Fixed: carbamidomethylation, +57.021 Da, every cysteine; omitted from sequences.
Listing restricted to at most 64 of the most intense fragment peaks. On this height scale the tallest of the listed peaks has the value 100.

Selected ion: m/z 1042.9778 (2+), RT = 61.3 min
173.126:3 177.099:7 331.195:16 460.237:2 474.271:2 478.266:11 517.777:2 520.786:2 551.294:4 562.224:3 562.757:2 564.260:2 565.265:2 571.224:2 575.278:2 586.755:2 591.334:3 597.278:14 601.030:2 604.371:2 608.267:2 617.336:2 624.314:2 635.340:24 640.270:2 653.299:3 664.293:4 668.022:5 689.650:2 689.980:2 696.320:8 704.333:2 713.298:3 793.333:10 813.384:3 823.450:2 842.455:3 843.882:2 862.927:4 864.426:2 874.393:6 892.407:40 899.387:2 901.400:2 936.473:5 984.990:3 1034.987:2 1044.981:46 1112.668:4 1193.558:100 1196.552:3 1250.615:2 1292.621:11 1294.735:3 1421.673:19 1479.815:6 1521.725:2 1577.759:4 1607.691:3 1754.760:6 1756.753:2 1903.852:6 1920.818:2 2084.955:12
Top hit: GFTDSGVEVPCSEEIFPSK
Posterior probability: 90%
PTMs: only the fixed ones; Elemental formula: C91H137N21O33S; Precursor error: +0.1 ppm; Intensity explained: 58%; Bond coverage: 7 of 18; Source protein: Large ribosomal subunit protein uL18 (rpl18, A0A1N5VZP3); Species: Cuniculiplasma divulgatum; Neutral mass: 2083.941 Da
Interpreted peaks:
y3	331.195
y4	478.266
y10(2+)	597.278
b7	664.293
b8	793.333
b9-H2O	874.393
b9	892.407
y8	936.473
y10	1193.558
y11	1292.621
y12	1421.673
y14	1577.759
b15	1607.691
b16	1754.760
b18-H2O	1920.818
precursor	2084.955

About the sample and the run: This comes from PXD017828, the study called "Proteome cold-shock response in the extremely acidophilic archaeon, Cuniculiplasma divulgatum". Source species: Cuniculiplasma divulgatum. Recorded for this sample: strain: S5 (JCM 30642T); material: cells; medium: modified DSMZ medium 88. The proteins were cleaved with trypsin.